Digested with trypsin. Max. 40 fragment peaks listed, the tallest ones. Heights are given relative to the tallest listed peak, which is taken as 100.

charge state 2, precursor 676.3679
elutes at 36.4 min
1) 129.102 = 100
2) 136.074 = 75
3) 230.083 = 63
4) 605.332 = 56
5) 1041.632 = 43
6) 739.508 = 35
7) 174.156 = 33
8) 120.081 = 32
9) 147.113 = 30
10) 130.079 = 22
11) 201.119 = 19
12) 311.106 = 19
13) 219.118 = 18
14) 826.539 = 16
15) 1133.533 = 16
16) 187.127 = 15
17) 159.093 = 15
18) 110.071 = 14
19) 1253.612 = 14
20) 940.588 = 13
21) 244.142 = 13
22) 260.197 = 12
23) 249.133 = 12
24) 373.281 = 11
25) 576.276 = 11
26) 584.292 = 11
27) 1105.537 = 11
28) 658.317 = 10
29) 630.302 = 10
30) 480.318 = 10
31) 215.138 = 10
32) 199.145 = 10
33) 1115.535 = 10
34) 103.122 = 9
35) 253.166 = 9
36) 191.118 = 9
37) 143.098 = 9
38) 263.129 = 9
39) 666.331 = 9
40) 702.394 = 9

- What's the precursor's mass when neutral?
  M = (m/z − 1.00728) × 2 = 1350.721 Da.

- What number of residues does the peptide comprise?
  It contains 12 residues.

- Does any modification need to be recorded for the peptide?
  The answer is yes: oxidation on M2.

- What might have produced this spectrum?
  YM[Oxidation]TNSPGLVLIK
Certainty: 0.90
Not ruled out: YM[Oxidation]TNSPGLVLLK - 0.05
Leucine and isoleucine cannot be told apart here.

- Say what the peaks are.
  - 147.11: y1 +K
- 260.20: y2 +I
- 373.28: y3 +L
- 739.51: y7
- 826.54: y8 +S
- 940.59: y9 +N
- 1041.63: y10 +T
- 311.11: b2 +YM[Oxidation]
- 129.10: y1-H2O
- 480.32: internal PGLVL
- 136.07: immonium Y

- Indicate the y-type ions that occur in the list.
  y1, y2, y3, y7, y8, y9 and y10.

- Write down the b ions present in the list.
  b2.